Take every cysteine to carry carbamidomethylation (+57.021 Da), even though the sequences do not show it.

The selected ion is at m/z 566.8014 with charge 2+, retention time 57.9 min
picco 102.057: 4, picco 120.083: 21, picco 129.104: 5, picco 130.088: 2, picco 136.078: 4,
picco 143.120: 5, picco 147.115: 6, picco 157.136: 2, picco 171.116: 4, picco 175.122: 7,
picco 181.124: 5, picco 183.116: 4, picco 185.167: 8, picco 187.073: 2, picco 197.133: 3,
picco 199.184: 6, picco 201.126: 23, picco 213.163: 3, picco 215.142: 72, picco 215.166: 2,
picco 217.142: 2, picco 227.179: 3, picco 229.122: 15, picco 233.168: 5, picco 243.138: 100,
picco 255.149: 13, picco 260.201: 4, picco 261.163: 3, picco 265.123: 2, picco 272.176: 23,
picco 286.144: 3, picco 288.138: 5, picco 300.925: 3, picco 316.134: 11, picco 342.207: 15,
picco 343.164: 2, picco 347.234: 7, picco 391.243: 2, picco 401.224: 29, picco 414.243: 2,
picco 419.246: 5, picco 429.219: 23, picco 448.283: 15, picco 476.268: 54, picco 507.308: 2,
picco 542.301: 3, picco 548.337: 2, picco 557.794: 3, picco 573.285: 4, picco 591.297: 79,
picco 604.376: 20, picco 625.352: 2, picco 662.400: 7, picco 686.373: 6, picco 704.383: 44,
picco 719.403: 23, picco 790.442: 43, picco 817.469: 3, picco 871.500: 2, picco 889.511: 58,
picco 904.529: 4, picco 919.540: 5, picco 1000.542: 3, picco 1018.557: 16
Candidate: [-18.0106]-EGFLLDGFPR, probability 0.70; else something else, probability 0.30
Observed mass: 1131.588 Da
Peak annotations: y5 at 591.297 | y4 at 476.268 | y6 at 704.383 | a4 at 401.224 | b4 at 429.219 | y2 at 272.176 | immonium F at 120.083 | internal LLD at 342.207 | y2-NH3 at 255.149 | b3 at 316.134 | y1 at 175.122 | y6-H2O at 686.373 | y3 at 419.246 | a3 at 288.138 | y5-H2O at 573.285 | immonium E at 102.057 | internal LDG at 286.144 | y7 at 817.469 | p-H2O++ at 557.794 | b5 at 542.301

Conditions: Conditions of this sample: material: bacterial cells; medium: meat simulation medium; time: exponential growth phase. The protein sample was treated with trypsin for digestion. Instrument used: Q Exactive HF-X. Fragmentation used: HCD.